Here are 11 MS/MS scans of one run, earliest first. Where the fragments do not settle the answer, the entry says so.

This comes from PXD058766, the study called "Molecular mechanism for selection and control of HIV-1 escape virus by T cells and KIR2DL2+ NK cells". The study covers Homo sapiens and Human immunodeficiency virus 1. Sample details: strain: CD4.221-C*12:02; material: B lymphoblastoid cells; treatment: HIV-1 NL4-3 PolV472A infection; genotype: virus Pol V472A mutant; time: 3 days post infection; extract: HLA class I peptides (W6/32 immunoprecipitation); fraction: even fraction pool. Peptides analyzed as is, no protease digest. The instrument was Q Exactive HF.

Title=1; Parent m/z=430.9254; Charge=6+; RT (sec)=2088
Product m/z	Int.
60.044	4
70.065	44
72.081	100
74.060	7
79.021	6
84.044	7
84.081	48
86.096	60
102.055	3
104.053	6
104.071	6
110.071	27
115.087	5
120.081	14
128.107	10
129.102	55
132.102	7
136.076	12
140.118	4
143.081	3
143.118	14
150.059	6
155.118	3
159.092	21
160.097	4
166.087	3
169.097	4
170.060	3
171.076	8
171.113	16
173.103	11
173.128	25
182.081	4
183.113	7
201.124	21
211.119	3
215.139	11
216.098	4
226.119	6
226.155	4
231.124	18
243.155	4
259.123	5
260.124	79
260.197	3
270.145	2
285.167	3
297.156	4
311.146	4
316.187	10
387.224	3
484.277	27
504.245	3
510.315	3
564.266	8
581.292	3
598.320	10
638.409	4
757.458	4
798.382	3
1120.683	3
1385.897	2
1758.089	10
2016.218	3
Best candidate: ARGPKKHLKRVAAPKHWMLDKL
Confidence: tentative
Fragment matches: [(72.08, "V immonium"), (86.10, "L/I immonium"), (84.08, "K-NH3 immonium"), (70.07, "P immonium"), (110.07, "H immonium"), (159.09, "W immonium"), (1758.09, "b16-H2O"), (132.10, "y1"), (104.05, "M immonium"), (638.41, "b6"), (160.10, "W immonium isotope"), (757.46, "b7-H2O"), (211.12, "b2-NH3"), (260.20, "y2"), (510.32, "b5"), (285.17, "b3")]

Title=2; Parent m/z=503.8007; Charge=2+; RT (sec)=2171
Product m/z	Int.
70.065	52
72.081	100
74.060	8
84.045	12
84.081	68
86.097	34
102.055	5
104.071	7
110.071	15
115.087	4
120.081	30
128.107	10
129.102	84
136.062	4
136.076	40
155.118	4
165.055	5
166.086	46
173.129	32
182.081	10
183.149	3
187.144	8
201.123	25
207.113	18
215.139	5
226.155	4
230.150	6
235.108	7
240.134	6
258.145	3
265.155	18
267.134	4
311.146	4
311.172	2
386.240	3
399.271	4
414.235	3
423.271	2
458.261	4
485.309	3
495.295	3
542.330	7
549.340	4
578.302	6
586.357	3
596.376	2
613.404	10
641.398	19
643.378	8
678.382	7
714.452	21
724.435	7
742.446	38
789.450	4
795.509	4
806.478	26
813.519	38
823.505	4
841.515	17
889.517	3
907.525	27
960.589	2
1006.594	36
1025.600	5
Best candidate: VTKEKGVVF
Confidence: confident
PTMs: none | Elemental formula: C47H79N11O13 | Bonds covered: 8 of 8 | Source protein: Cytochrome P450 2U1 (CYP2U1, Q7Z449) | Order taken from the database: none
Fragment matches: [(72.08, "V immonium"), (84.08, "K-NH3 immonium"), (166.09, "y1"), (813.52, "a8"), (742.45, "b7"), (1006.59, "parent"), (173.13, "a2"), (120.08, "F immonium"), (907.53, "y8"), (806.48, "y7"), (201.12, "b2"), (714.45, "a7"), (265.16, "y2"), (841.52, "b8"), (84.05, "E-H2O immonium"), (643.38, "b6"), (74.06, "T immonium"), (678.38, "y6"), (724.44, "b7-H2O"), (230.15, "internal TK"), (240.13, "internal KE-H2O"), (102.06, "E immonium"), (549.34, "y5"), (823.51, "b8-H2O"), (789.45, "y7-NH3"), (458.26, "b4"), (258.15, "internal KE"), (889.52, "y8-H2O"), (386.24, "internal KEK"), (414.24, "internal EKGV"), (586.36, "b5")]

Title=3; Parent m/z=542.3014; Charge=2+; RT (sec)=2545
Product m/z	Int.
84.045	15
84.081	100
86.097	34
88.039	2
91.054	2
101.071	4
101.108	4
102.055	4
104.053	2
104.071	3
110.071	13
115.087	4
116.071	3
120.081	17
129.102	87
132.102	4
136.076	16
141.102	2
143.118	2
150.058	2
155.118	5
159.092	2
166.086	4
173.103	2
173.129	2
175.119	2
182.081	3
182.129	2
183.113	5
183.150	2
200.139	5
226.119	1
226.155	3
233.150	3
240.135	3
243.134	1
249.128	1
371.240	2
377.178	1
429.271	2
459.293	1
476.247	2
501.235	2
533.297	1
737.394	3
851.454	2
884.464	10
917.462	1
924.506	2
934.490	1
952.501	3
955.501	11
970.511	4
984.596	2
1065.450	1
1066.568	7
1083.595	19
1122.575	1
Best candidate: KAFNRFSTL
Confidence: confident
PTMs: none | Elemental formula: C50H78N14O13 | Bonds covered: 5 of 8 | Source protein: Zinc finger protein 107 (ZNF107, Q9UII5) | Order taken from the database: N4-S7
Fragment matches: [(84.08, "K-NH3 immonium"), (86.10, "L/I immonium"), (1083.60, "parent"), (120.08, "F immonium"), (955.50, "y8"), (884.46, "y7"), (183.11, "b2-NH3"), (200.14, "b2"), (101.11, "a1"), (132.10, "y1"), (233.15, "y2"), (952.50, "b8"), (737.39, "y6"), (182.13, "b2-H2O"), (851.45, "b7"), (924.51, "a8"), (934.49, "b8-H2O"), (533.30, "parent-H2O++")]

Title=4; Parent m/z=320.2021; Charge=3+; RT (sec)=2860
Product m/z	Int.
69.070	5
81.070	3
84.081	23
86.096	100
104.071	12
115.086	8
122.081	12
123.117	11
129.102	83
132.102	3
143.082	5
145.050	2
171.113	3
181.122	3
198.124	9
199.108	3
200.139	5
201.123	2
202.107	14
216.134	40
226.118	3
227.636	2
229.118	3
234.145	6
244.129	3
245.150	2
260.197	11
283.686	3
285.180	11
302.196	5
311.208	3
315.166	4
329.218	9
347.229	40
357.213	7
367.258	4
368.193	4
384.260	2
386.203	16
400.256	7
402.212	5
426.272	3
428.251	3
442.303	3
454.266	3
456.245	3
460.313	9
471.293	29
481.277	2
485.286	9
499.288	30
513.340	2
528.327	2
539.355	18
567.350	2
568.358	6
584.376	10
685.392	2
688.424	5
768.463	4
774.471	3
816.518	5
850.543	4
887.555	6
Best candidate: AAKDLISKL
Confidence: confident
PTMs: none | Elemental formula: C43H79N11O13 | Bonds covered: 8 of 8 | Source protein: MAP kinase-interacting serine/threonine-protein kinase 2 (MKNK2, Q9HBH9) | Order taken from the database: none
Fragment matches: [(86.10, "L/I immonium"), (347.23, "y3"), (216.13, "internal SK"), (499.29, "b5"), (471.29, "a5"), (84.08, "K-NH3 immonium"), (386.20, "b4"), (260.20, "y2"), (460.31, "y4"), (329.22, "y3-H2O"), (198.12, "internal SK-H2O"), (115.09, "a2"), (357.21, "internal KDL"), (887.56, "y8"), (200.14, "internal AK"), (816.52, "y7"), (143.08, "b2"), (688.42, "y6"), (368.19, "b4-H2O"), (315.17, "internal AKD"), (442.30, "y4-H2O"), (132.10, "y1"), (229.12, "internal DL"), (244.13, "internal KD"), (428.25, "internal AKDL"), (201.12, "internal IS"), (481.28, "b5-H2O")]

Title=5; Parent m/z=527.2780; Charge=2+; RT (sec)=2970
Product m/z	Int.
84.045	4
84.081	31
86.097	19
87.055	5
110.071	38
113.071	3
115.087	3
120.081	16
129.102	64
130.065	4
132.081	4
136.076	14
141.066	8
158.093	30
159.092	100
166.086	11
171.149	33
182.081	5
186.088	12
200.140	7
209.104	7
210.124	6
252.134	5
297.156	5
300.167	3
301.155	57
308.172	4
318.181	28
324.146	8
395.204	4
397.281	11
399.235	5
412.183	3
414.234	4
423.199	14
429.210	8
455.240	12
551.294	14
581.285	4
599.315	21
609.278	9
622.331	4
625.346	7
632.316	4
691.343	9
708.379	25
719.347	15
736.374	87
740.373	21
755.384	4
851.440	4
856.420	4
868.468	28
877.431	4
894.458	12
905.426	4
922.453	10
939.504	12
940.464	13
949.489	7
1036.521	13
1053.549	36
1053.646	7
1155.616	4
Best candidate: NAKDVAHWL
Confidence: confident
PTMs: none | Elemental formula: C48H72N14O13 | Bonds covered: 7 of 8 | Source protein: U5 small nuclear ribonucleoprotein 200 kDa helicase (SNRNP200, O75643) | Order taken from the database: V5-A6
Fragment matches: [(159.09, "W immonium"), (736.37, "b7"), (110.07, "H immonium"), (1053.55, "parent"), (84.08, "K-NH3 immonium"), (158.09, "a2"), (318.18, "y2"), (868.47, "y7"), (708.38, "a7"), (740.37, "y6"), (599.32, "b6"), (86.10, "L/I immonium"), (719.35, "b7-NH3"), (423.20, "internal DVAH"), (186.09, "b2"), (455.24, "y3"), (939.50, "y8"), (894.46, "a8"), (922.45, "b8"), (429.21, "b4"), (324.15, "internal HW"), (625.35, "y5"), (209.10, "internal AH"), (200.14, "internal AK"), (297.16, "b3-NH3"), (87.06, "a1"), (308.17, "internal VAH"), (414.23, "internal AKDV"), (905.43, "b8-NH3"), (851.44, "y7-NH3"), (412.18, "b4-NH3")]

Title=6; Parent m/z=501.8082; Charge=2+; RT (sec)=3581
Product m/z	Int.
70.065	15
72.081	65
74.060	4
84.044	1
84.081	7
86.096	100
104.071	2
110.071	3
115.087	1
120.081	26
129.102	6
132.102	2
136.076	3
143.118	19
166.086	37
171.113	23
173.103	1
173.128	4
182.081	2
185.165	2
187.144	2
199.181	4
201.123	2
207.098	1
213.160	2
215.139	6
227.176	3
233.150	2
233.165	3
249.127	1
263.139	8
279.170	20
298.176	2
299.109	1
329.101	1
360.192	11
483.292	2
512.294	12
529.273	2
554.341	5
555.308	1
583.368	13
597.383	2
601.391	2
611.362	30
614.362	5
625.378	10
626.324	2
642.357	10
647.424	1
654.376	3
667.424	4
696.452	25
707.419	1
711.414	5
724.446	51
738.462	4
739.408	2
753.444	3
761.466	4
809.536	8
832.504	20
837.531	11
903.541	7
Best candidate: VAANRVIIF
Confidence: confident
PTMs: none | Elemental formula: C47H79N13O11 | Bonds covered: 8 of 8 | Source protein: Transcriptional regulator ATRX (ATRX, P46100) | Order taken from the database: none
Fragment matches: [(86.10, "L/I immonium"), (72.08, "V immonium"), (724.45, "b7"), (166.09, "y1"), (611.36, "b6"), (120.08, "F immonium"), (696.45, "a7"), (171.11, "b2"), (832.50, "y7"), (279.17, "y2"), (143.12, "a2"), (583.37, "a6"), (512.29, "b5"), (837.53, "b8"), (809.54, "a8"), (903.54, "y8"), (199.18, "internal II-CO"), (761.47, "y6"), (227.18, "internal II"), (213.16, "internal VI"), (185.17, "internal VI-CO"), (707.42, "b7-NH3"), (647.42, "y5")]

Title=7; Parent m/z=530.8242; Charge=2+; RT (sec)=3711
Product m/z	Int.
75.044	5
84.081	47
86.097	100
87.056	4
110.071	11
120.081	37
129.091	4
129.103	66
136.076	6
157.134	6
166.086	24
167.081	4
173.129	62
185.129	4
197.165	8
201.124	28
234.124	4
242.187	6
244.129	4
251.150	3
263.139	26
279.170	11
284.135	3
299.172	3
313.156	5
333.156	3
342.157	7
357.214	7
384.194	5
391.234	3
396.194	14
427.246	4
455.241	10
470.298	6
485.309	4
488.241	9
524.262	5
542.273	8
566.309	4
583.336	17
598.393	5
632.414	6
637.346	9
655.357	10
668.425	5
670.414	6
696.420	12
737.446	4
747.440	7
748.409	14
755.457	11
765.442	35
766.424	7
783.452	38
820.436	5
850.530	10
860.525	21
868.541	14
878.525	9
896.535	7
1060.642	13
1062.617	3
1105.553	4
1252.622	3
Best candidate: SIIDKLKPF
Confidence: confident
PTMs: none | Elemental formula: C51H85N11O13 | Bonds covered: 7 of 8 | Source protein: Sacsin (SACS, Q9NZJ4) | Order taken from the database: S1-I2
Fragment matches: [(86.10, "L/I immonium"), (173.13, "a2"), (84.08, "K-NH3 immonium"), (120.08, "F immonium"), (201.12, "b2"), (263.14, "y2"), (166.09, "y1"), (860.53, "y7"), (1060.64, "parent"), (279.17, "b5++"), (357.21, "internal IDK"), (747.44, "y6"), (242.19, "internal KL"), (470.30, "internal IIDK"), (670.41, "b6"), (632.41, "y5"), (244.13, "internal DK"), (485.31, "internal DKLK"), (391.23, "y3")]

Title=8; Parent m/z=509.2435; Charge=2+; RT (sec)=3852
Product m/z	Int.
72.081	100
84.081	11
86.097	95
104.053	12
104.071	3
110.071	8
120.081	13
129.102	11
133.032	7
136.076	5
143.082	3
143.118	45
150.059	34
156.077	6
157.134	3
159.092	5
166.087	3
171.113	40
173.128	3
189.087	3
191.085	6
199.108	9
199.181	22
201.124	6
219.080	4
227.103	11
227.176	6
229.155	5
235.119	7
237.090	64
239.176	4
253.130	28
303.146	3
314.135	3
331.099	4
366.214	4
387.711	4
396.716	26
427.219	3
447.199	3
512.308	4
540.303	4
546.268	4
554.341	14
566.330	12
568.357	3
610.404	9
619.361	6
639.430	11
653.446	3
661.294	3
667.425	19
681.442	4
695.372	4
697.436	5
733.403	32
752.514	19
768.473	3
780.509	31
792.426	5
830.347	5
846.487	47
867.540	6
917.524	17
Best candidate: AVWDVGSHF
Confidence: confident
PTMs: none | Elemental formula: C48H64N12O13 | Bonds covered: 6 of 8 | Source protein: ADP-ribosylation factor-like protein 17 (ARL17A, Q8IVW1) | Order taken from the database: A1-V2, G6-S7
Fragment matches: [(72.08, "V immonium"), (143.12, "a2"), (171.11, "b2"), (120.08, "F immonium"), (110.07, "H immonium"), (159.09, "W immonium"), (546.27, "y5"), (661.29, "y6"), (166.09, "y1"), (447.20, "y4"), (303.15, "y2")]
Likely co-fragmented peptide: VAINRLLSM (2+), giving y1 150.06, y2 237.09, b5 554.34, y5 619.36, b6 667.43, y6 733.40, b7 780.51, y7 846.49, b8 867.54, y8 917.52

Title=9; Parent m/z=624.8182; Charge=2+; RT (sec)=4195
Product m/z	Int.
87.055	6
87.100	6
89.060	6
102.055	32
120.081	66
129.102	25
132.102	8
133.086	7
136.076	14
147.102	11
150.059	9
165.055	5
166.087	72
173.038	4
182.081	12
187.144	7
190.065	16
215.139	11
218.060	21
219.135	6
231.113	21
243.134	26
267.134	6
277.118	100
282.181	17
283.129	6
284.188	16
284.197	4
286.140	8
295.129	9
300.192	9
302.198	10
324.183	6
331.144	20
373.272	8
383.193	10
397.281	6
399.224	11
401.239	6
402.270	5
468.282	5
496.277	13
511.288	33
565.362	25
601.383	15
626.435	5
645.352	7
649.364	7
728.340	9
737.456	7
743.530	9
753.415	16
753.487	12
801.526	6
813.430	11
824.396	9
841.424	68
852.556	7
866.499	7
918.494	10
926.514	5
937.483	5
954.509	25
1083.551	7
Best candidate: NCIKPDGLLEF
Confidence: confident
PTMs: none | Elemental formula: C56H89N13O17S | Bonds covered: 6 of 10 | Source protein: Leucine-rich repeat-containing protein 41 (LRRC41, Q15345) | Order taken from the database: N1-C2, K4-G7
Fragment matches: [(277.12, "y2-H2O"), (166.09, "y1"), (841.42, "b8"), (120.08, "F immonium"), (102.06, "E immonium"), (243.13, "internal LE"), (954.51, "b9"), (218.06, "b2"), (331.14, "b3"), (190.07, "a2"), (496.28, "internal PDGLL"), (813.43, "a8"), (215.14, "internal LE-CO"), (399.22, "internal DGLL"), (383.19, "internal PDGL"), (918.49, "y8"), (295.13, "y2"), (728.34, "b7"), (824.40, "b8-NH3"), (286.14, "internal DGL"), (1083.55, "b10"), (87.06, "a1"), (926.51, "a9"), (937.48, "b9-NH3"), (284.20, "internal GLL")]

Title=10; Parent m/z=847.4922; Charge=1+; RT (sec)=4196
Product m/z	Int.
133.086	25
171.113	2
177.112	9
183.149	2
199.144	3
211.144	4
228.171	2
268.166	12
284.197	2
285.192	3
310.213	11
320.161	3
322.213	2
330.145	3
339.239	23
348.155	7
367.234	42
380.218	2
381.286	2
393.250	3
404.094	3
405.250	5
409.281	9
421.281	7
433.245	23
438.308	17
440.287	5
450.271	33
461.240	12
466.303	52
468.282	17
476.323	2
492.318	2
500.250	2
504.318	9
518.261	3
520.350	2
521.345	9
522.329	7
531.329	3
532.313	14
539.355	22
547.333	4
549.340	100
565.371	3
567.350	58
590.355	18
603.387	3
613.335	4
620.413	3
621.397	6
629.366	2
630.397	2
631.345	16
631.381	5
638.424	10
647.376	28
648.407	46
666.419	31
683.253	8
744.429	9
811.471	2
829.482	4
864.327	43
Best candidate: TVGPLVVY
Confidence: confident
PTMs: none | Elemental formula: C41H66N8O11 | Bonds covered: 5 of 7 | Source protein: DnaJ homolog subfamily C member 11 (DNAJC11, Q9NVH1) | Order taken from the database: T1-V2, P4-L5
Fragment matches: [(549.34, "b6-H2O"), (567.35, "b6"), (648.41, "b7-H2O"), (367.23, "internal VGPL"), (450.27, "b5-H2O"), (666.42, "b7"), (647.38, "y6"), (539.36, "a6"), (590.36, "y5"), (468.28, "b5"), (268.17, "internal GPL"), (310.21, "internal PLV"), (638.42, "a7"), (409.28, "internal PLVV"), (440.29, "a5"), (211.14, "internal PL"), (829.48, "parent-H2O"), (199.14, "internal VV"), (380.22, "y3"), (183.15, "internal PL-CO")]

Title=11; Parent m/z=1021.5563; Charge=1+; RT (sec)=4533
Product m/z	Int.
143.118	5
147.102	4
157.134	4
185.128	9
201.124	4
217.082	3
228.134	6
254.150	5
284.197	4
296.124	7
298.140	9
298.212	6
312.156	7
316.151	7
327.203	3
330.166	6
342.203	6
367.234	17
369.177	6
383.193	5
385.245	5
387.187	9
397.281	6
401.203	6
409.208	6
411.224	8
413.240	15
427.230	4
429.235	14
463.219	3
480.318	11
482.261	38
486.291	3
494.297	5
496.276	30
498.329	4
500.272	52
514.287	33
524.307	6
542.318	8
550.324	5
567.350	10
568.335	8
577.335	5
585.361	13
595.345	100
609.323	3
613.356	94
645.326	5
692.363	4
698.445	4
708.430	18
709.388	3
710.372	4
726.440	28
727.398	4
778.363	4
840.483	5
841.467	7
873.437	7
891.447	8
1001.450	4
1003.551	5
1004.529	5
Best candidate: AIIDTVINY
Confidence: confident
PTMs: none | Elemental formula: C47H76N10O15 | Bonds covered: 7 of 8 | Source protein: SWI/SNF-related matrix-associated actin-dependent regulator of chromatin subfamily A member 2 (SMARCA2, P51531) | Order taken from the database: A1-I2
Fragment matches: [(595.35, "b6-H2O"), (613.36, "b6"), (514.29, "b5"), (496.28, "b5-H2O"), (726.44, "b7"), (708.43, "b7-H2O"), (413.24, "b4"), (429.24, "internal IDTV"), (585.36, "a6"), (185.13, "b2"), (298.14, "internal DTV-H2O"), (316.15, "internal DTV"), (312.16, "internal IDT-H2O"), (296.12, "y2"), (330.17, "internal IDT"), (342.20, "internal IID"), (409.21, "y3"), (298.21, "b3"), (228.13, "internal IN"), (840.48, "b8"), (1004.53, "parent-NH3"), (385.25, "a4"), (1003.55, "parent-H2O"), (201.12, "internal TV"), (157.13, "a2"), (698.45, "a7"), (217.08, "internal DT"), (327.20, "internal VIN"), (609.32, "y5"), (486.29, "a5")]